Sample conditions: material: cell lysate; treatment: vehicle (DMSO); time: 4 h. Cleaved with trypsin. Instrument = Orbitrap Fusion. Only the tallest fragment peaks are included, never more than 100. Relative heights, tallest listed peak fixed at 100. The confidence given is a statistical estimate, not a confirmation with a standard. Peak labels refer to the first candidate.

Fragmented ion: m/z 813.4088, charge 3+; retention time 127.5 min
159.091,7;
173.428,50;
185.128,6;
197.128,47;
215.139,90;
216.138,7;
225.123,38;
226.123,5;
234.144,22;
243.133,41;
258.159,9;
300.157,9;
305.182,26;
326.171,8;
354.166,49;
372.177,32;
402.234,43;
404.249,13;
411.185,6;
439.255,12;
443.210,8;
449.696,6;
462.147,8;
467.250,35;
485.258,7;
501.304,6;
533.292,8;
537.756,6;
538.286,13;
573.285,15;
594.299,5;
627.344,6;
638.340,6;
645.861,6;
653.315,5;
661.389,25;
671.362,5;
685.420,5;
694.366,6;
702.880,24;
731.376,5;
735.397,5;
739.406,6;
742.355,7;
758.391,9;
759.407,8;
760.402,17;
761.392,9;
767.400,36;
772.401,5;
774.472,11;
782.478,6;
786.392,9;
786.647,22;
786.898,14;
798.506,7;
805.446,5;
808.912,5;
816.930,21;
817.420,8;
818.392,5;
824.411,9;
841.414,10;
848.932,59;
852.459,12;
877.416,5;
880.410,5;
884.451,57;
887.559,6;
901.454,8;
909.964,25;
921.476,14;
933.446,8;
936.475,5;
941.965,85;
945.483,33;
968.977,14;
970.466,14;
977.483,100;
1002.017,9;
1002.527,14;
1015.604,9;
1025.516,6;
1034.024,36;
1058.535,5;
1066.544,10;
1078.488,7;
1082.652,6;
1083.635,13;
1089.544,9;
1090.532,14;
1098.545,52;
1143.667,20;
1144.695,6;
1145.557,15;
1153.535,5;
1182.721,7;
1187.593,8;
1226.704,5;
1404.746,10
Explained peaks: {"y2": 234.144, "y3": 305.182, "y4": 404.249, "y5": 533.292, "y6": 661.389, "y7": 774.472, "y8": 887.559, "y11": 1143.667, "y12 2+": 645.861, "y13": 1404.746, "y13 2+": 702.880, "y14 2+": 767.400, "y15 2+": 848.932, "y16 2+": 884.451, "y17 2+": 941.965, "y18 2+": 977.483, "y19 2+": 1034.024, "y20 2+": 1098.545, "b2": 243.133, "b3": 372.177, "b4": 485.258, "b7": 742.355, "y12-CH4SO": 1226.704, "y13-NH3 2+": 694.366, "y14-CH4SO 2+": 735.397, "y14-H2O 2+": 758.391, "y15-CH4SO 2+": 816.930, "y17-CH4SO 2+": 909.964, "y17-NH3 2+": 933.446, "y18-CH4SO 2+": 945.483, "y18-NH3 2+": 968.977, "y19-NH3 2+": 1025.516, "y20-CH4SO 2+": 1066.544, "y20-H2O 2+": 1089.544, "b2-H2O": 225.123, "b3-H2O": 354.166, "b4-H2O": 467.250, "b5-H2O": 538.286, "b6-H2O": 653.315, "a2": 215.139, "internal LA": 185.128, "internal LAD": 300.157}
Proposed peptides:
- EIELADAYENM[+15.9949]GAQLIKEVASK (0.99)
PTMs: oxidation on M11 | Share of listed intensity explained: 64% | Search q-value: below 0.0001 | Protein: Chaperonin GroEL (groL, A0A3E2VRF1) | Taxon: Enterocloster citroniae | Precursor neutral mass: 2437.205 Da | Stretches of unproven order: E1-I2, G12-Q14, S21-K22